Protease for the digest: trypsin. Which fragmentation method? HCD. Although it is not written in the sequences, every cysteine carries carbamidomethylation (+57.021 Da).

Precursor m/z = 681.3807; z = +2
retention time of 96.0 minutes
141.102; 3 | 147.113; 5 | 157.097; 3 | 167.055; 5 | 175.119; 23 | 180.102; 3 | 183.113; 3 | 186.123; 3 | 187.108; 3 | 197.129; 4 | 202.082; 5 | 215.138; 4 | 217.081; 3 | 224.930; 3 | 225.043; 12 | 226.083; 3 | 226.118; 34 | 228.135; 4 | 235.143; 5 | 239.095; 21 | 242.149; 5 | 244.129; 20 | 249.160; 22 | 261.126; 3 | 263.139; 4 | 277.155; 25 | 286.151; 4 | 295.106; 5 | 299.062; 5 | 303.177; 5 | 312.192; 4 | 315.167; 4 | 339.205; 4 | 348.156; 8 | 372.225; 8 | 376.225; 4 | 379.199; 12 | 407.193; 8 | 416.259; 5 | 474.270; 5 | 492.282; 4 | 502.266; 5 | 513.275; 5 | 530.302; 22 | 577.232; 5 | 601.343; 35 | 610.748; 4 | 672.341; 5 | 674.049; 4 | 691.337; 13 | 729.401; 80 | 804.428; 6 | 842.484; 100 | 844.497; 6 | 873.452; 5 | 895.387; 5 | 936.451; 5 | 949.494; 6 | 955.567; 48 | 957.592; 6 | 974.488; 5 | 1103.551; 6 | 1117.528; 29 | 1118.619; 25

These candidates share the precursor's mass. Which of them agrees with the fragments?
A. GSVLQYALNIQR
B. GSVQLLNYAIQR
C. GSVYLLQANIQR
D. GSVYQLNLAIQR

Result: C, GSVYLLQANIQR.

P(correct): 99%
Marked peaks: y1 175.119, int. SV 187.108, b3-H2O 226.118, int. NI 228.135, int. VY-CO 235.143, int. LQ 242.149, b3 244.129, int. YL-CO 249.160, int. VY 263.139, int. YL 277.155, y2-NH3 286.151, y2 303.177, int. VYL 376.225, a4 379.199, b4 407.193, y3 416.259, b5-H2O 502.266, y4-NH3 513.275, y4 530.302, y5 601.343, y6 729.401, y7 842.484, y8 955.567